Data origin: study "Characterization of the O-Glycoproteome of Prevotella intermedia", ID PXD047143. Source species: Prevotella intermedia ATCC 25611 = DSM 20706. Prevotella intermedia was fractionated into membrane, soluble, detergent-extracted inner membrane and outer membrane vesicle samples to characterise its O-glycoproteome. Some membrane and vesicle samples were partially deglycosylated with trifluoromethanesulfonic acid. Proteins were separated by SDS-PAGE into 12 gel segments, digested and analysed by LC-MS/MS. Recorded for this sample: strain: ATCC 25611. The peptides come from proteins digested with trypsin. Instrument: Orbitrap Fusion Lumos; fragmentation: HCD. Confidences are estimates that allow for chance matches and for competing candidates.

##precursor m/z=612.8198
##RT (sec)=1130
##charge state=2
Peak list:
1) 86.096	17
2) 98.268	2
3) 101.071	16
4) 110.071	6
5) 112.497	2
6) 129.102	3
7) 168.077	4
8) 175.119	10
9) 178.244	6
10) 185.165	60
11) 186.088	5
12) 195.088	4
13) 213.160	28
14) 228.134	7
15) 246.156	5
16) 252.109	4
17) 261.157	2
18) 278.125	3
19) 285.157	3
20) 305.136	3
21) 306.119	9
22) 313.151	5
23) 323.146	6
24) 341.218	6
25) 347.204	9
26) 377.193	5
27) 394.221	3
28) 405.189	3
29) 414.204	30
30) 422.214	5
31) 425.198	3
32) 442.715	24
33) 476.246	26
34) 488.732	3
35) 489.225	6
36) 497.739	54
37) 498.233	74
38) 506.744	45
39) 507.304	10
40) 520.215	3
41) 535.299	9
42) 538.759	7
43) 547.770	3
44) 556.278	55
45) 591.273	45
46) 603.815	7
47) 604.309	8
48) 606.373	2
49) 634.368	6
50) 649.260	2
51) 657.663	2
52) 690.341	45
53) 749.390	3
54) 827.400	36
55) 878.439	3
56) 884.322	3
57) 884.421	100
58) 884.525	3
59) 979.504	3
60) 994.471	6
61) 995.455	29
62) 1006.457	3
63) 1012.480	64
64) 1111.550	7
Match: IVQGHVDETAR
Assignment confidence: 0.99
Modified residues: none; Molecular formula: C51H85N17O18; Mass error: -0.7 ppm; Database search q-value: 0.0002; Peptide ends: one end was not made by the enzyme
Identified fragments:
y8	884.421
y9-NH3(2+)	498.233
y9	1012.480
a2	185.165
y10(2+)	556.278
y9-H2O(2+)	497.739
y9(2+)	506.744
y6	690.341
y5	591.273
y7	827.400
y7(2+)	414.204
y9-NH3	995.455
b2	213.160
y4	476.246
y8(2+)	442.715
imm. L/I	86.096
imm. Q	101.071
a5	507.304
y1	175.119
b5	535.299
y3	347.204
p-NH3(2+)	604.309
VQ internal	228.134
y10	1111.550
p-H2O(2+)	603.815
y9-H2O	994.471
QGH internal	323.146
imm. H	110.071
b3	341.218
b6	634.368
VQGH internal	422.214
y2	246.156
QG internal	186.088
GH internal	195.088
b7	749.390
y10-NH3(2+)	547.770
VQG internal	285.157
b8	878.439
a6	606.373